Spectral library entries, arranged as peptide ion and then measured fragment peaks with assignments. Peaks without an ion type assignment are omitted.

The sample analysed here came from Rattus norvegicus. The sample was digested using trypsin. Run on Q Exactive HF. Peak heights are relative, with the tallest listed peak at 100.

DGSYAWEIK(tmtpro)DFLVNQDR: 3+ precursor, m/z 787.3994
'120.081': 100 Imm-F
'136.076': 63 Imm-Y
'159.092': 21 Imm-W
'175.119': 64 y1
'242.077': 11 b3-H2O
'260.088': 17 b3
'290.146': 61 y2
'305.215': 22 cleaved tag
'532.248': 9 y4
'744.401': 29 y6
'891.469': 38 y7
'1006.497': 31 y8
'1438.797': 42 y9
'1551.884': 31 y10
'1680.926': 45 y11
'1867.006': 45 y12
'1938.047': 28 y13
Estimated probability: 99%

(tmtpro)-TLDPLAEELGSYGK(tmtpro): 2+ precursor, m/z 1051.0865
'136.076': 4 Imm-Y
'305.214': 13 cleaved tag
'406.262': 16 b1
'451.320': 30 y1
'491.350': 3 a2
'508.341': 24 y2
'519.346': 10 b2
'540.266': 3 internal PLAEE
'634.373': 100 b3
'671.405': 15 y3
'731.425': 4 b4
'758.437': 12 y4
'815.457': 28 y5
'816.515': 5 a5
'844.509': 15 b5
'915.548': 11 b6
'928.542': 9 y6
'1044.592': 10 b7
'1057.586': 11 y7
'1173.633': 15 b8
'1186.628': 12 y8
'1257.663': 13 y9
'1286.717': 9 b9
'1343.737': 4 b10
'1430.773': 4 b11
'1467.802': 55 y11
'1582.828': 5 y12
'2101.172': 74 prec
Estimated probability: 99%

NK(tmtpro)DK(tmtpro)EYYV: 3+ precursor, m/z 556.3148
'118.086': 2 y1
'136.076': 100 Imm-Y
'281.149': 14 y2
'299.139': 11 internal YY-CO
'305.214': 34 cleaved tag
'327.134': 3 internal YY
'520.341': 2 internal K(tmtpro)D-CO
'530.326': 4 b2-NH3
'547.352': 14 b2
'547.844': 11 b4++
'548.336': 14 internal K(tmtpro)D
'562.352': 4 internal K(tmtpro)E
'662.379': 14 b3
'840.442': 4 internal DK(tmtpro)EY
'980.638': 4 internal K(tmtpro)DK(tmtpro)
'1077.654': 5 b4-NH3
'1109.680': 6 internal K(tmtpro)DK(tmtpro)E
'1195.729': 12 a5
'1206.697': 9 b5-NH3
'1223.723': 44 b5
'1358.793': 17 a6
'1369.762': 3 b6-NH3
'1386.788': 17 b6
Estimated probability: 99%

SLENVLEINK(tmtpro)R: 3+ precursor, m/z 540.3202
'173.128': 100 a2
'175.119': 5 y1
'186.124': 4 internal NV-CO
'201.123': 19 b2
'214.118': 2 internal NV
'215.139': 3 internal LE-CO
'226.082': 5 internal EN-H2O
'243.134': 4 internal LE
'244.093': 7 internal EN
'305.214': 2 cleaved tag
'312.155': 1 b3-H2O
'325.150': 2 internal ENV-H2O
'330.166': 3 b3
'343.161': 3 internal ENV
'444.209': 2 b4
'704.437': 4 y3-NH3
'721.463': 4 y3
'817.521': 3 y4-NH3
'834.547': 13 y4
'946.562': 3 y5-NH3
'963.590': 21 y5
'1076.674': 43 y6
'1175.742': 16 y7
'1272.758': 4 y8-NH3
'1289.785': 30 y8
'1401.805': 7 y9-NH3
'1418.828': 41 y9
Estimated probability: 99%

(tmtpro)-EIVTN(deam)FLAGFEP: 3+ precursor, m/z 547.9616
'116.070': 100 y1
'120.081': 68 Imm-F
'177.102': 10 internal GF-CO
'185.128': 4 internal LA
'201.123': 3 internal VT
'205.097': 5 internal GF
'217.082': 4 internal TN(deam)
'227.103': 13 y2-H2O
'235.107': 15 internal N(deam)F-CO
'242.150': 6 internal LAG
'263.102': 5 internal N(deam)F
'276.134': 3 internal AGF
'277.118': 5 internal FE
'305.214': 27 cleaved tag
'364.149': 3 internal TN(deam)F
'376.184': 3 internal N(deam)FL
'406.261': 5 a1
'434.257': 54 b1
'519.345': 11 a2
'618.414': 4 a3
'646.409': 51 b3
'729.446': 7 b4-H2O
'747.456': 27 b4
'844.474': 6 b5-H2O
'862.483': 25 b5
'981.558': 8 a6
'991.540': 9 b6-H2O
'1009.552': 28 b6
'1122.638': 3 b7
'1250.694': 3 b9
Estimated probability: 99%